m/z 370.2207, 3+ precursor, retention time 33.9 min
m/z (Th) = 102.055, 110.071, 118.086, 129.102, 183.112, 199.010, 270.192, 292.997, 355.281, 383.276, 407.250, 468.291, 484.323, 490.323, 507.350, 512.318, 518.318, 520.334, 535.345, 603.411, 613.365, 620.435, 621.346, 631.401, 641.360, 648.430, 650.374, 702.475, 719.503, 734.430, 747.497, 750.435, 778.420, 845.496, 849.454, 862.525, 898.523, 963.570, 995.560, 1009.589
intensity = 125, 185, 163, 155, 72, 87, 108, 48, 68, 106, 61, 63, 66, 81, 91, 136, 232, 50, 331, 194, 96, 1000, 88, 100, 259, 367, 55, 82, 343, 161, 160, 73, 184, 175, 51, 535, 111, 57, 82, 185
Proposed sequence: RLLEEHAKL
Match probability: 0.98
Modified residues: none; Chemical formula: C49H85N15O14; Calculated mass: 1107.6400 Da; Precursor mass error: +0.2 ppm; Share of listed intensity explained: 22%; Bond coverage: 6 of 8; Precursor neutral mass: 1107.640 Da; Order not shown by the fragments: R1-L2, K8-L9
Marked peaks: y4 468.291, b2 +RL 270.192, b3 +L 383.276, b4 +E 512.318, b5 +E 641.360, b6 +H 778.420, b7 +A 849.454, a3 355.281, a4 484.323, a5 613.365, imm E 102.055, imm H 110.071
Likely interfering peptide: KLRHIVDEV, 3+, precursor 370.22. Ions: y1 118.086, b4 535.345, b5 648.430, b6 747.497, b7 862.525

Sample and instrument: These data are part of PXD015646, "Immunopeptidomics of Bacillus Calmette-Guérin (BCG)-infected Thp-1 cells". Proteolytic digestion was not part of the sample preparation. Spectra were acquired on Orbitrap Fusion Lumos.